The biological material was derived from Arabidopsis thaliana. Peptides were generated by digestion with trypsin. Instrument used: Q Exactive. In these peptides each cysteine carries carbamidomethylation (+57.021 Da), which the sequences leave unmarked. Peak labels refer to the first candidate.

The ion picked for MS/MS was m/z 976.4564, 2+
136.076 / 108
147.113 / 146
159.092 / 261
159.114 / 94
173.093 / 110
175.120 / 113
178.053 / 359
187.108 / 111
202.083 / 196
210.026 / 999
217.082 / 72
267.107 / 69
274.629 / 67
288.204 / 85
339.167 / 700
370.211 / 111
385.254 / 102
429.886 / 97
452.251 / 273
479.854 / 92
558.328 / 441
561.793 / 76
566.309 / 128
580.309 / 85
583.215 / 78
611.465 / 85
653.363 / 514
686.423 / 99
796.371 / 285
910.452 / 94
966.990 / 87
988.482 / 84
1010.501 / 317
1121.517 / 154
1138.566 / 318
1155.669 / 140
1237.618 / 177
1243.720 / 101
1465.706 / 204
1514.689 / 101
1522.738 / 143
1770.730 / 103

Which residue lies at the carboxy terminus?
R = arginine.

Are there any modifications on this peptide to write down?
No, none to report.

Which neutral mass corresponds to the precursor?
From (m/z − 1.00728) × 2 we get 1950.898 Da.

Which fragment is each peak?
175.12 is y1, 202.08 is b3, 288.20 is y2, 566.31 is y4, 796.37 is y6, 1010.50 is y8, 1138.57 is y9, 1237.62 is y10, 1465.71 is y13, 1522.74 is y14

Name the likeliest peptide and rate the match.
SGGGGGGGGGNVQTIDDFMLR
Certainty: 0.90
Alternatives: none found

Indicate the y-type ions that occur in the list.
y1, y2, y4, y6, y8, y9, y10, y13 and y14.

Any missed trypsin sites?
No.

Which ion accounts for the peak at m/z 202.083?
The ion b3 gives the peak at m/z 202.083; it corresponds to the first 3 residues (SGG), charge 1+.

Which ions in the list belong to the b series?
b3.